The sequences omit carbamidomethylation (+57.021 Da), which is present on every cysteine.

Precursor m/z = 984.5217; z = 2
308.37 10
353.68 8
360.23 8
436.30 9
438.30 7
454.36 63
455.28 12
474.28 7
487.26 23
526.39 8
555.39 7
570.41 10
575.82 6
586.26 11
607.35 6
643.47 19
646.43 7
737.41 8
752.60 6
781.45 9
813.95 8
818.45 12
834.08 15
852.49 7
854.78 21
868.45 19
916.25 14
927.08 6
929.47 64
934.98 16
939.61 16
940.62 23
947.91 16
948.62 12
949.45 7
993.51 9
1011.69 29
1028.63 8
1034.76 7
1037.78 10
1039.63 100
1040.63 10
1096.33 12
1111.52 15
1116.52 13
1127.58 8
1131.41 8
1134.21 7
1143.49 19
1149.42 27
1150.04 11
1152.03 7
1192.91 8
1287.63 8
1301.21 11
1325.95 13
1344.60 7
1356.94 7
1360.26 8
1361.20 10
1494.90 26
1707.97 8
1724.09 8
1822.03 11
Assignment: ATQWRPSLVPASAENVNK [99%]
Chemical formula: C86H138N26O27; Bond coverage: 8 of 17; Protein: Inter-alpha-trypsin inhibitor heavy chain H4 (ITIH4, Q14624); Protein positions: 319-336; Species: Homo sapiens; Cleavage: one end was not made by the enzyme
Assignments: y3 360.23 | y4 474.28 | b4 487.26 | b5 643.47 | b16 2+ 854.78 | y9 929.47 | b8 940.62 | a9 or y10-NH3 1011.69 | y10 1028.63 | b9 1039.63 | b9 M+1 1040.63 | y13 1325.95 | b14 1494.90 | b16 1707.97 | b17 1822.03

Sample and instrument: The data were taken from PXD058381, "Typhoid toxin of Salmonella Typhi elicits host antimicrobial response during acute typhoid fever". Derived from Homo sapiens. The sample: material: blood plasma, immunodepleted of 14 abundant proteins. The protein sample was treated with trypsin for digestion. MS2 spectra: CID, acquired on LTQ Orbitrap Elite. Fragment masses are of low resolution, good to about 0.5 m/z.